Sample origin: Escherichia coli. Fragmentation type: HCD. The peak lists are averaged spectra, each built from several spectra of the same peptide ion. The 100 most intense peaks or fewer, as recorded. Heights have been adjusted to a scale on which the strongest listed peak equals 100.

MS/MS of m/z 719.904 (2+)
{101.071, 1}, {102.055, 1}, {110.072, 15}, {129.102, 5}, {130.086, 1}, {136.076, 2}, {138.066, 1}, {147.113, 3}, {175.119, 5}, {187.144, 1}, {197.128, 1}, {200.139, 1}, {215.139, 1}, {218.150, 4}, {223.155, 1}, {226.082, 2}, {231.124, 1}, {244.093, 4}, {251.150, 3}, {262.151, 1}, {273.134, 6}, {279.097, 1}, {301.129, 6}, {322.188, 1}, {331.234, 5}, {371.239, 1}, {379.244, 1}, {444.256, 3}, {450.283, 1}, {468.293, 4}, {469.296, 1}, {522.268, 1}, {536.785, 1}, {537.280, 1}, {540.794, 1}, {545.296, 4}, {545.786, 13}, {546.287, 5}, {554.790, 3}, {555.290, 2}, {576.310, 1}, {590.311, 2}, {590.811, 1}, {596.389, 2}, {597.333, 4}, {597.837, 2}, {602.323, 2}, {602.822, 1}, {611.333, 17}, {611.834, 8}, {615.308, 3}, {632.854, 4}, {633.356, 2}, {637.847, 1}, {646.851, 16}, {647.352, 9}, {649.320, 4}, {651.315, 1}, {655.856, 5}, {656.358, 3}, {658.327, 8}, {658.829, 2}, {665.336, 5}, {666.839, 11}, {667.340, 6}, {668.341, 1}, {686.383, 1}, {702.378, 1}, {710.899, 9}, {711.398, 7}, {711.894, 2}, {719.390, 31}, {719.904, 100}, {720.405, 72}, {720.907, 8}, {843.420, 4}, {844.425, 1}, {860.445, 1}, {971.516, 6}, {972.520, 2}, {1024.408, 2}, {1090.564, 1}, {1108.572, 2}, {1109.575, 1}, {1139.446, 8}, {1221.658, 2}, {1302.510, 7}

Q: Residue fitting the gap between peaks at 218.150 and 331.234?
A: The step is 113.084; leucine or isoleucine (L/I) has residue mass 113.084 and matches it.

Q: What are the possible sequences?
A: LTREDVEKHLAK
ID confidence: 99%

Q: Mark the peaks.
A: y(1) = 147.113 | y(2) = 218.150 | y(3) = 331.234 | y(4) = 468.293 | y(5) = 596.389 | b(2) = 215.139 | b(3) = 371.239 | b(5) = 615.308 | b(7) = 843.420 | b(8) = 971.516 | b(9) = 1108.572 | b(9) 2+ = 554.790 | b(10) = 1221.658 | b(10) 2+ = 611.333 | b(11) 2+ = 646.851 | y(1)-H2O = 129.102 | y(1)-NH3 = 130.086 | y(2)-H2O = 200.139 | y(4)-H2O = 450.283 | b(2)-H2O = 197.128 | b(9)-H2O = 1090.564 | b(9)-H2O 2+ = 545.786 | b(10)-H2O 2+ = 602.323 | b(11)-H2O 2+ = 637.847 | a(2) = 187.144 | parent-H2O 2+ = 710.899 | parent 2+ = 719.904 | int(HL-CO) = 223.155 | int(HL) = 251.150 | int(HLA) = 322.188 | int(KHL) = 379.244 | Imm-E = 102.055 | Imm-H = 110.072 | y(4) isotope = 469.296 | b(9)-H2O 2+ isotope = 546.287 | b(9) 2+ isotope = 555.290 | b(10)-H2O 2+ isotope = 602.822 | b(10) 2+ isotope = 611.834 | b(11) 2+ isotope = 647.352 | parent-H2O 2+ isotope = 711.398 | parent-H2O 2+ 2nd isotope = 711.894 | parent 2+ isotope = 720.405 | parent 2+ 2nd isotope = 720.907 | b(7) isotope = 844.425 | b(8) isotope = 972.520 | b(9) isotope = 1109.575

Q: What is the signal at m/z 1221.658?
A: At m/z 1221.658 the ion is b(10), which denotes the first 10 residues (LTREDVEKHL), charge 1+.